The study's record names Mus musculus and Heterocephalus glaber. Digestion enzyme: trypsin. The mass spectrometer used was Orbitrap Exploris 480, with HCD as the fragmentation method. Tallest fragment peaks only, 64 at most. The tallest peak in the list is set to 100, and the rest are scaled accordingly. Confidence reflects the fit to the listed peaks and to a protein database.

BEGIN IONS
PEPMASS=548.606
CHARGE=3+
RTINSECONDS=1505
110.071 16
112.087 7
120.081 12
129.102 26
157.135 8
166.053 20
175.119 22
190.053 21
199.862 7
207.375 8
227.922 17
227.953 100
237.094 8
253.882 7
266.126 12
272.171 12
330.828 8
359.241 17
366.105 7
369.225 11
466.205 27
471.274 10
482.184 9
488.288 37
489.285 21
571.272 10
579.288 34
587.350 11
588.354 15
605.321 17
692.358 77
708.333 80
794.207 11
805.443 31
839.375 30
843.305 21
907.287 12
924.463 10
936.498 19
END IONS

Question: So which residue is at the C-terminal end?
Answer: K, that is, lysine.

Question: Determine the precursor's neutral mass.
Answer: In daltons, 1642.796, from (m/z − 1.00728) × 3.

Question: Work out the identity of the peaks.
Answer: 110.071 is H immonium, 129.102 is y1-H2O, 266.126 is b2, 466.205 is b4, 579.288 is b5, 605.321 is y5, 692.358 is y6, 708.333 is b6, 805.443 is y7, 839.375 is b7

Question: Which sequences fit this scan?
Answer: HQEALEMISNSKEK
P(correct): 0.99

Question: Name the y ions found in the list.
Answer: y5, y6 and y7.